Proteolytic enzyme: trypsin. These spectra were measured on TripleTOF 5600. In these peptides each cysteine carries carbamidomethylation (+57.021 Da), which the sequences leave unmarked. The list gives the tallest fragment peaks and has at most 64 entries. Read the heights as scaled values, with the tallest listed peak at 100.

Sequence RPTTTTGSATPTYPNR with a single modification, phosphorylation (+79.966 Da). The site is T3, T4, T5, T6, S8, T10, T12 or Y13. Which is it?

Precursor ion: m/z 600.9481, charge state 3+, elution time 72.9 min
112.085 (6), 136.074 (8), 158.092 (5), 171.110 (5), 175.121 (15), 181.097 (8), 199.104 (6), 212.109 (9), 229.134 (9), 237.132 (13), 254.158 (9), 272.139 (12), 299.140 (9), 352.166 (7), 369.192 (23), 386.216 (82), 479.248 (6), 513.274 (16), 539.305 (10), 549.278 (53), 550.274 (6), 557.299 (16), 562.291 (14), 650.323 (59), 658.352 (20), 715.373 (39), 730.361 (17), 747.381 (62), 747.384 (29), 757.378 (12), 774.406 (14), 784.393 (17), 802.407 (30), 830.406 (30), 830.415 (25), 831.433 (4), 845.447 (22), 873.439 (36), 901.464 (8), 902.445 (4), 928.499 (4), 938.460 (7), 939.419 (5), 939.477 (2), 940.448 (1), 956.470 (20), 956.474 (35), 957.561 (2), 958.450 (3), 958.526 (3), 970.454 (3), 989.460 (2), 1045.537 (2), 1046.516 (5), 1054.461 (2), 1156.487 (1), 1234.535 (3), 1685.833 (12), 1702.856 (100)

The residue carrying it is T10: RPTTTTGSAT(+79.97)PTYPNR. Checked against b8 at 802.407 and b9 at 873.439: T10 fits, no fit for S8. y5 at 650.323, y6 at 747.381 and b10 at 1054.461 can be matched with the modification on T10, but not with it on T12. There is a fit between y4 at 549.278, y5 at 650.323 and y6 at 747.381 and T10, and none between y4 at 549.278, y5 at 650.323 and y6 at 747.381 and Y13.

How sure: 0.99
Annotation:
m/z 386.216: y3
m/z 747.381: y6
m/z 650.323: y5
m/z 549.278: y4
m/z 715.373: b7
m/z 873.439: b9
m/z 956.474: b10-H3PO4
m/z 802.407: b8
m/z 830.415: y7-H3PO4
m/z 369.192: y3-NH3
m/z 845.447: a9
m/z 658.352: b6
m/z 784.393: b8-H2O
m/z 730.361: y6-NH3
m/z 557.299: b5
m/z 175.121: y1
m/z 774.406: a8
m/z 237.132: b2-NH3
m/z 272.139: y2-NH3
m/z 254.158: b2
m/z 136.074: immonium Y
m/z 901.464: y8-H3PO4
m/z 158.092: y1-NH3
m/z 1234.535: b12-H2O
m/z 1054.461: b10